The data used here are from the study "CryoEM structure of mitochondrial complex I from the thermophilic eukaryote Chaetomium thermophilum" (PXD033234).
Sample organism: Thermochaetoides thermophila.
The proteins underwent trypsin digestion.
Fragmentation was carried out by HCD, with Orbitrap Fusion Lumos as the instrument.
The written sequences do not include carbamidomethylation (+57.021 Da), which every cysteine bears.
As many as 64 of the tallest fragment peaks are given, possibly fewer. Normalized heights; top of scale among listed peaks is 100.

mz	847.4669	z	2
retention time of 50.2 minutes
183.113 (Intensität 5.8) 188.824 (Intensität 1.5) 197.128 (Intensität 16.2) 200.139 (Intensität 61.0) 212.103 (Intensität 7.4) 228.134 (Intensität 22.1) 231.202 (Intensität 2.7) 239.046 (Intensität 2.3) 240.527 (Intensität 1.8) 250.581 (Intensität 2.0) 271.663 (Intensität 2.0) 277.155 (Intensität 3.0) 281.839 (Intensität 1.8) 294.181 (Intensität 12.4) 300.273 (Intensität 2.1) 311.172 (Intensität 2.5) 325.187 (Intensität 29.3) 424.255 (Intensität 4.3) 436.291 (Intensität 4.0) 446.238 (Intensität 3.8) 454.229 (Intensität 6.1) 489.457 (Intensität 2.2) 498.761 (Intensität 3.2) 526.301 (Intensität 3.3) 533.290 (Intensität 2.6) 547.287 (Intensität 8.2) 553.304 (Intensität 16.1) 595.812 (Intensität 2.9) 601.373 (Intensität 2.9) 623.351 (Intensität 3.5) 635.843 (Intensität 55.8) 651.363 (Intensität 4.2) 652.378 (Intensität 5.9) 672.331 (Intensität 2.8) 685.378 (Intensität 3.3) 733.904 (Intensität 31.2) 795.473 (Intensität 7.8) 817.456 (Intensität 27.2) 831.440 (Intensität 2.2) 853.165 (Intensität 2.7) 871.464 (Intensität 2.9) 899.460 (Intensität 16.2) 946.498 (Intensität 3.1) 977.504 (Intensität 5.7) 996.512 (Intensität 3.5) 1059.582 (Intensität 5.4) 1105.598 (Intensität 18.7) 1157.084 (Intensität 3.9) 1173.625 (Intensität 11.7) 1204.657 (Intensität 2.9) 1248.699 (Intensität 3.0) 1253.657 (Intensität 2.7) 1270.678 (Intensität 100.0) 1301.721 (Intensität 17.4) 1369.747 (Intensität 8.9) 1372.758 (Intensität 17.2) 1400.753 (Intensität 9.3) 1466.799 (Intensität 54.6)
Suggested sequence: NLPVPNLEPPPPLKF plus a sodium ion in place of a proton (+21.982 Da), site not determined
Conf.: highly likely, 90%
From protein: NADH dehydrogenase [ubiquinone] 1 beta subcomplex subunit 9 (CTHT_0048190, G0SAY0)
Protein positions: 85-99
Organism: Chaetomium thermophilum
Neutral mass: 1692.919 Da
Peak identities:
  197.128 int. PV
  200.139 a2
  212.103 int. PN
  228.134 b2
  277.155 y2-NH3
  294.181 y2
  311.172 int. VPN
  325.187 b3
  424.255 b4
  436.291 int. PPLK
  601.373 y5
  635.843 y11++
  672.331 int. PVPNLE[Cation:Na]
  685.378 y12++
  733.904 y13++
  795.473 y7
  871.464 a8
  899.460 b8
  946.498 y8
  996.512 b9
  1059.582 y9
  1173.625 y10
  1253.657 y11-NH3
  1270.678 y11
  1369.747 y12
  1372.758 a13
  1400.753 b13
  1466.799 y13